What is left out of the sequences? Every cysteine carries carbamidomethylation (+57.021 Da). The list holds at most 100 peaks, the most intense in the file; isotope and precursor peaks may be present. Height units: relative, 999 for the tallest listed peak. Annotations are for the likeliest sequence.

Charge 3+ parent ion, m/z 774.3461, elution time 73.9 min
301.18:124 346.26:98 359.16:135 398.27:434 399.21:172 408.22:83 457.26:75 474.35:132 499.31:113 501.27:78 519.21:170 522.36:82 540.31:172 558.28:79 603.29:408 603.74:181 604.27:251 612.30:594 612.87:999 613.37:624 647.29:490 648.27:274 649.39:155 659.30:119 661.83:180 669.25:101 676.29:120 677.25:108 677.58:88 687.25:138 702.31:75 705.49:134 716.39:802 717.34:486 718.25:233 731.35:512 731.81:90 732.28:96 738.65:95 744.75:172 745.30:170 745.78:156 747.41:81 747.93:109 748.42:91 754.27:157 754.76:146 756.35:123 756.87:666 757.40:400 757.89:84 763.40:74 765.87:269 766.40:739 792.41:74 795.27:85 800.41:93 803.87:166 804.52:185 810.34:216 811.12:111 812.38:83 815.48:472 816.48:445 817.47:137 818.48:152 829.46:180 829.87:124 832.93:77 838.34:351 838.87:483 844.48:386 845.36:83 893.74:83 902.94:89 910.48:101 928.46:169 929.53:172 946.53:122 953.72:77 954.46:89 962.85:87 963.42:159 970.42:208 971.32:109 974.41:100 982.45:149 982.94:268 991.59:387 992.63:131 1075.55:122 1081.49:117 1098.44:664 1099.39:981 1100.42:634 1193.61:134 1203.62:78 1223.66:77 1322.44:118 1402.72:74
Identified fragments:
mz,ion
301.18,y3
398.27,y4
499.31,y5
659.30,y6
716.39,y7
815.48,y8
408.22,y8²⁺
928.46,y9
1223.66,y12
612.30,y12²⁺
756.35,y14²⁺
838.34,y15²⁺
982.45,y17²⁺
359.16,b4
519.21,b5
647.29,b6
810.34,b7
970.42,b8
1098.44,b9
910.48,y9-H2O
501.27,b5-H2O
792.41,b7-H2O
902.94,b16-H2O²⁺
953.72,b17-H2O²⁺
648.27,b6 iso1
717.34,y7 iso1
971.32,b8 iso1
Proposed peptides:
- GSDVCQYCQPPTIVGCTPPGK 99%
Molecular formula: C97H153N27O33S3
Precursor mass error: -5.2 ppm
Bonds covered: 13 of 20
Source protein: GH16 domain-containing protein (AB1Y20_003071, A0AB34JCJ9)
Location: 165-185
Measured neutral mass: 2320.016 Da

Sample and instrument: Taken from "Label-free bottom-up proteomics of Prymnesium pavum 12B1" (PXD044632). Species of origin: Prymnesium parvum. Experimental condition: strain: 12B1; material: lyophilized cell pellet; extract: tryptic peptides (urea/SDS lysate). Digested with trypsin. Acquisition details: instrument Orbitrap Fusion, fragmentation CID. Expect fragment mass errors of up to 0.5 m/z.